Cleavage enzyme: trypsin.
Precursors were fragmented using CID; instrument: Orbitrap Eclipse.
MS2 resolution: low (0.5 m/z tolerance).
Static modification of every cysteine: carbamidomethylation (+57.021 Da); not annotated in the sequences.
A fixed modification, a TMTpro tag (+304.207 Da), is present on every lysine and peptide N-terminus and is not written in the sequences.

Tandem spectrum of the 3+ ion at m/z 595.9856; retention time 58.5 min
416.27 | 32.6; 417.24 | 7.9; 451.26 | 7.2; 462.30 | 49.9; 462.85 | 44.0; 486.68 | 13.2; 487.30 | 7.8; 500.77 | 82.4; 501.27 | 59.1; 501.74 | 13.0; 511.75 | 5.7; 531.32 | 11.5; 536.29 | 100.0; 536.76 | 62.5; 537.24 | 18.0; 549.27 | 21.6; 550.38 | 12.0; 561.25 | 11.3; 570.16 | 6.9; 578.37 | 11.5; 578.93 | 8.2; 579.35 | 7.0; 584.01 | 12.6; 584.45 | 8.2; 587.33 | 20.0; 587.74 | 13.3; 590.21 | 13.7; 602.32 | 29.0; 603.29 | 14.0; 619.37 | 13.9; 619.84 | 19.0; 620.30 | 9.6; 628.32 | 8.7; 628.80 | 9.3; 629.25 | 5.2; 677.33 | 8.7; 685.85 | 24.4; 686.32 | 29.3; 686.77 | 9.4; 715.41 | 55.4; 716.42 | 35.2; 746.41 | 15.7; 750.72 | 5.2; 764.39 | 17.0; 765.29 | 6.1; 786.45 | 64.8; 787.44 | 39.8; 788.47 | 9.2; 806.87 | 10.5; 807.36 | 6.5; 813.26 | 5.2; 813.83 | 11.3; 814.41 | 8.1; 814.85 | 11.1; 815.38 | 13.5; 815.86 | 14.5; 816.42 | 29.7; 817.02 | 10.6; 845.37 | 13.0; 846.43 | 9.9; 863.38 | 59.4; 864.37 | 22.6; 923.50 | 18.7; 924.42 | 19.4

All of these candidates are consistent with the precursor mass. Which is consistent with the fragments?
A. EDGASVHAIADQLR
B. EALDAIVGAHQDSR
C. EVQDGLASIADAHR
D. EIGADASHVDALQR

Best fit: A
b and y ion matches: 18 for A, 3 for B, 2 for C and 8 for D.

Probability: 99%
Assigned peaks: {"y3": 416.27, "y3 iso1": 417.24, "y8^2": 462.30, "b7^2": 500.77, "y9^2": 511.75, "y4": 531.32, "b8^2": 536.29, "b2": 549.27, "y5": 602.32, "y5 iso1": 603.29, "y12^2 or b10-H2O^2": 619.37, "b10^2": 628.32, "b4": 677.33, "b11^2": 685.85, "y6": 715.41, "b5": 764.39, "b5 iso1": 765.29, "y7": 786.45, "y7 iso1": 787.44, "b6": 863.38, "b6 iso1": 864.37, "y8": 923.50}